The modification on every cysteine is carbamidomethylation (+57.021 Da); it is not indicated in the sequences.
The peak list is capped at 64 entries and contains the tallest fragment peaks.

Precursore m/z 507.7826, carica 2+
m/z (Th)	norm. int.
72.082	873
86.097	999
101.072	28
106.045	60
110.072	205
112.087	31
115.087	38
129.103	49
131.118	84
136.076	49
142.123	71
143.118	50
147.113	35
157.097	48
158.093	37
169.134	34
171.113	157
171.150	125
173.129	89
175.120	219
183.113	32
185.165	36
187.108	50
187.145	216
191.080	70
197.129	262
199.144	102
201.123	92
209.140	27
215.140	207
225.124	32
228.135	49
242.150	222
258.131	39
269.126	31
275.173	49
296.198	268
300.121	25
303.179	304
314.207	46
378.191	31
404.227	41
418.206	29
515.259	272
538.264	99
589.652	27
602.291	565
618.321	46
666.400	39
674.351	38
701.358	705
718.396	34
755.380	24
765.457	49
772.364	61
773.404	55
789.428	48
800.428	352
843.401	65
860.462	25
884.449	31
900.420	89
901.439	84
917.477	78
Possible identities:
1. LTVVSPDAGR (99%)
Molecular formula: C43H75N13O15; Explained intensity: 72%; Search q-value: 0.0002; From protein: Ribose-phosphate pyrophosphokinase (prs, A0ABY3Z6E0); Location: 172-181; Measured neutral mass: 1013.551 Da
Fragment ions: 72.08 is imm(V) | 86.10 is imm(L/I) | 112.09 is imm(R-NH3) | 158.09 is y1-NH3 | 171.15 is internal VV-CO | 173.13 is internal TV-CO | 175.12 is y1 | 183.11 is internal TV-H2O | 187.11 is internal VS | 187.15 is a2 | 197.13 is b2-H2O | 199.14 is internal VV | 201.12 is internal TV | 215.14 is b2 | 258.13 is y5++ | 296.20 is b3-H2O | 300.12 is internal SPD | 303.18 is y3 | 314.21 is b3 | 418.21 is y4 | 515.26 is y5 | 602.29 is y6 | 701.36 is y7 | 800.43 is y8 | 884.45 is y9-NH3

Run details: The sample was taken from Streptomyces rimosus subsp. rimosus. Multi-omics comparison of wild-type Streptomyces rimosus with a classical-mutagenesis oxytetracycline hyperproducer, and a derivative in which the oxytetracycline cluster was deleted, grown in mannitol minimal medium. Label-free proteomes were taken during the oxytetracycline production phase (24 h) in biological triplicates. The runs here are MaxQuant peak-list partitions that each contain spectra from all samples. The sample: material: cells. Peptides were produced with trypsin as the protease. Instrument | Q Exactive HF. Note that fragments of known charge are reported as if singly charged.